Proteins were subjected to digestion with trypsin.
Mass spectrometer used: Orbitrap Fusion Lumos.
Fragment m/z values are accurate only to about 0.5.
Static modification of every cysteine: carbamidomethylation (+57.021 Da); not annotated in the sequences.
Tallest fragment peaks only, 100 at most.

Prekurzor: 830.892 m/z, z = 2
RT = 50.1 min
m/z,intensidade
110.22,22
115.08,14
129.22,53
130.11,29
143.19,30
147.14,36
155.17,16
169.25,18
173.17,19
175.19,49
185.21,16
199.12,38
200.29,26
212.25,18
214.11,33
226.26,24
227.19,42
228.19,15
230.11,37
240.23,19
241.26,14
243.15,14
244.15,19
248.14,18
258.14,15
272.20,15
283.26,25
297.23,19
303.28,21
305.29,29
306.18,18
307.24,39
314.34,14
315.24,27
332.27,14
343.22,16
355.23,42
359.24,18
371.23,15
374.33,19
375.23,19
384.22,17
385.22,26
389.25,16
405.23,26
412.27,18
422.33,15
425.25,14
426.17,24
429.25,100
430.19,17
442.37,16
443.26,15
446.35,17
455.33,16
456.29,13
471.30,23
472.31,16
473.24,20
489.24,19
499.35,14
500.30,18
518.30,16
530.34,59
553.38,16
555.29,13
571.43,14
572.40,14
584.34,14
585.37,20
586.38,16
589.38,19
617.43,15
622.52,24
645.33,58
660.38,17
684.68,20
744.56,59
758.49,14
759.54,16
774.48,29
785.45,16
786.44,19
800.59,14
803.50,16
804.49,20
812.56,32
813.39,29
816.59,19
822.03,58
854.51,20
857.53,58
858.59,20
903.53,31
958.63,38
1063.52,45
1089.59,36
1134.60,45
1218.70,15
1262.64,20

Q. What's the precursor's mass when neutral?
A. 1659.769 Da [(m/z − 1.00728) × 2].

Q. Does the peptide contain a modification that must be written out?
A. The answer is no.

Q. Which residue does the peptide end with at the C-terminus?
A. Arginine (R).

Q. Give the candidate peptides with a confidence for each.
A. ATPEQACENAAIVMR
Estimated confidence: 0.99

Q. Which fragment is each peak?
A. 155.17 = b2-18, 173.17 = b2, 175.19 = y1, 306.18 = y2, 371.23 = a4, 405.23 = y3, 499.35 = a5, 518.30 = y4, 571.43 = y5-18, 589.38 = y5, 660.38 = y6, 758.49 = b7, 774.48 = y7, 822.03 = parent-18(2+), 903.53 = y8, 1063.52 = y9, 1134.60 = y10, 1262.64 = y11

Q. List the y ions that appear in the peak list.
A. y1, y2, y3, y4, y5, y6, y7, y8, y9, y10 and y11.

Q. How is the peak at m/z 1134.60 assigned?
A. Ion: y10. m/z: 1134.60. Corresponds to the last 10 residues (ACENAAIVMR), charge 1+.

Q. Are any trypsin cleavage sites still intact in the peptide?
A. There are none.